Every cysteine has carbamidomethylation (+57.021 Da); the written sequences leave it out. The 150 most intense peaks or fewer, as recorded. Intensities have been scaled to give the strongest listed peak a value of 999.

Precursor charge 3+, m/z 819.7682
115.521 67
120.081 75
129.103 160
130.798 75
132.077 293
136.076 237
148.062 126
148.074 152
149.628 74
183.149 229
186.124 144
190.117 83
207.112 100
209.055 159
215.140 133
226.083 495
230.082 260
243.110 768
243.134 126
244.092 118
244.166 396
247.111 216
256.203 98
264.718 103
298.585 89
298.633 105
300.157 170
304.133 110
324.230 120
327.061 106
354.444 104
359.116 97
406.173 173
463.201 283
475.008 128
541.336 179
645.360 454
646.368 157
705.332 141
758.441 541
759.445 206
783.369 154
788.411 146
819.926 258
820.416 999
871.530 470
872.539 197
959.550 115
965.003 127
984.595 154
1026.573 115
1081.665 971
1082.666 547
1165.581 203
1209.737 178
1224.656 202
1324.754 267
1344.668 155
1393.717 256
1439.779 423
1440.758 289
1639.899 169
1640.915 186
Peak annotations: 129.103 -> y1-H2O, 136.076 -> imm Y, 186.124 -> internal-GK, 215.140 -> internal-IT, 226.083 -> b2-NH3, 243.110 -> b2, 243.134 -> internal-IE, 244.092 -> internal-DQ, 244.166 -> y2, 300.157 -> internal-GIE, 324.230 -> internal-PII, 406.173 -> b3, 463.201 -> b4, 541.336 -> y10^2, 645.360 -> y6, 646.368 -> y6 M+1, 705.332 -> b6, 758.441 -> y7, 759.445 -> y7 M+1, 871.530 -> y8, 872.539 -> y8 M+1, 1026.573 -> y19^2, 1081.665 -> y10, 1082.666 -> y10 M+1, 1209.737 -> y11, 1324.754 -> y12, 1439.779 -> y13, 1639.899 -> y15, 1640.915 -> y15 M+1
Candidate peptides:
#1 NQYGIEITVDDQPIIISEGKPK [secure, 99%]
Modified residues: none | Calculated mass: 2456.2799 Da | Bond coverage: 13 of 21 | Precursor neutral mass: 2456.283 Da | Order taken from the database: N1-Q2, I5-E6, T8-V9, P13-I14, S17-K20, P21-K22

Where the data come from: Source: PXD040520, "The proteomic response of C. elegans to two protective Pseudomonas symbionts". Organism(s): Caenorhabditis elegans. About 1,500 worms per replicate were lysed with SDS/guanidinium buffer, sonicated with glass beads, reduced, alkylated and digested by SP3. Label-free DDA HCD nanoLC-MS/MS used a 2 h gradient on a 50 cm C18 column with an Orbitrap Fusion Lumos. The sample: material: whole body; genotype: wild type; treatment: Pseudomonas lurida MYb11; time: 12 h post L4 (young adult); medium: peptone-free medium plates. Digest: trypsin. Instrument: Orbitrap Fusion Lumos; fragmentation: HCD.